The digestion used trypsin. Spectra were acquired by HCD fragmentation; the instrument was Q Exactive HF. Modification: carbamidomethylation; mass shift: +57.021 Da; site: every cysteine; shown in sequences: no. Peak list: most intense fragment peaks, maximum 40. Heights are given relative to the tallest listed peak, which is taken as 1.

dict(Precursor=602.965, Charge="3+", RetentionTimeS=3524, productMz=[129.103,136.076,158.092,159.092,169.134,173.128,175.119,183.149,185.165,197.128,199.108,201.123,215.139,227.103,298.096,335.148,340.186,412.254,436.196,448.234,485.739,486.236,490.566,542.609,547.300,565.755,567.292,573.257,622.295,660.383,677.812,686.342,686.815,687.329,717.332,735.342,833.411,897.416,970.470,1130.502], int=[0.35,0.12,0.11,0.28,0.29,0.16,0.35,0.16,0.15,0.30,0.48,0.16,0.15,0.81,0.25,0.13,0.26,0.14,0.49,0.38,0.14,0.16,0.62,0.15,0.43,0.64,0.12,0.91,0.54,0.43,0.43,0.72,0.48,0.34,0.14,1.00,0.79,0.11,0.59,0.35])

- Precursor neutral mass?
  With 1.00728 as the proton mass, (m/z − 1.00728) × 3 = 1805.873 Da.

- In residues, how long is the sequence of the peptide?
  It contains 14 residues.

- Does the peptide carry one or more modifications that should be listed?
  Yes, report cyclisation to pyroglutamate on the N-terminus.

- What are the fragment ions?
  y(1) +R 175.119, y(2) +C 335.148, y(3) +T 436.196, y(4) +H 573.257, y(5) +L 686.342, y(6) +F 833.411, y(7) +H 970.470, y(7)²⁺ 485.739, y(8) +C 1130.502, y(8)²⁺ 565.755, y(9)²⁺ +I 622.295, y(10)²⁺ +E 686.815, y(11)²⁺ +P 735.342, y(11)³⁺ 490.566, y(1)-NH3 158.092, y(10)-H2O²⁺ 677.812, a(2) 197.128, internal PE-CO 199.108, internal PE 227.103, internal CH 298.096, internal LPE 340.186, y(7)²⁺+i 486.236

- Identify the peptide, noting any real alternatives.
  1. (pyro)-QLLPEICHFLHTCR 99%